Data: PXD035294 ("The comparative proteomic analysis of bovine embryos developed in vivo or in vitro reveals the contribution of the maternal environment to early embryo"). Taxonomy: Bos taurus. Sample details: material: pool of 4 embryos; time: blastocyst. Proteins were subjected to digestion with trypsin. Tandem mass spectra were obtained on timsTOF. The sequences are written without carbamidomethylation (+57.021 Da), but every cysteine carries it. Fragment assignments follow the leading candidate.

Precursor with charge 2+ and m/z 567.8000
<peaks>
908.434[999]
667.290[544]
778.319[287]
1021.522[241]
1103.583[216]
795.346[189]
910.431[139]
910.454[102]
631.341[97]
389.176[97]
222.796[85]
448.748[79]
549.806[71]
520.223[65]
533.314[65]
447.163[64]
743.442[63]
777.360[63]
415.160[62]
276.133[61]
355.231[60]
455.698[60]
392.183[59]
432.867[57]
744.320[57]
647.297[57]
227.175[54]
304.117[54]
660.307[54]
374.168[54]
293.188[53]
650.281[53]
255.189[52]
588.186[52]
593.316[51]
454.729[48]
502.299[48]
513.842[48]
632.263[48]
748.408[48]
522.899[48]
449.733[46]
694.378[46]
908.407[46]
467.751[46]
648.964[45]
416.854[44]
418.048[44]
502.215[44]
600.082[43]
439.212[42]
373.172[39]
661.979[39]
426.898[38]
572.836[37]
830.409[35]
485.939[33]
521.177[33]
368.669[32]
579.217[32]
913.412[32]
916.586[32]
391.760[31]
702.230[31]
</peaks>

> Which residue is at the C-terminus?
K = lysine.

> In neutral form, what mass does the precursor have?
1133.585 Da, calculated as (m/z − 1.00728) × 2.

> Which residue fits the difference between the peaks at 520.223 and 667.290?
Spacing 147.067 -> phenylalanine (F), residue mass 147.068.

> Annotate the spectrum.
520.22 [y4] | 667.29 [y5] | 795.35 [y6] | 908.43 [y7] | 1021.52 [y8] | 227.18 [b2] | 373.17 [y3-18] | 502.22 [y4-18] | 778.32 [y6-17] | 389.18 [y6-18(2+)] | 276.13 [internal QF] | 355.23 [internal LLQ] | 502.30 [internal LLQF]

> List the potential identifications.
LLLQFEEDK
Confidence: confident, 99%

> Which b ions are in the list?
b2.

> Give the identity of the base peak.
The signal at m/z 908.434 corresponds to y7, namely the last 7 residues (LQFEEDK), charge 1+.

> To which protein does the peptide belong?
Kinesin-like protein KIF15 (KIF15, A0AAA9T2V7), residues 958 to 966.

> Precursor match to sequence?
Computed m/z 567.8057, giving -10.0 ppm error.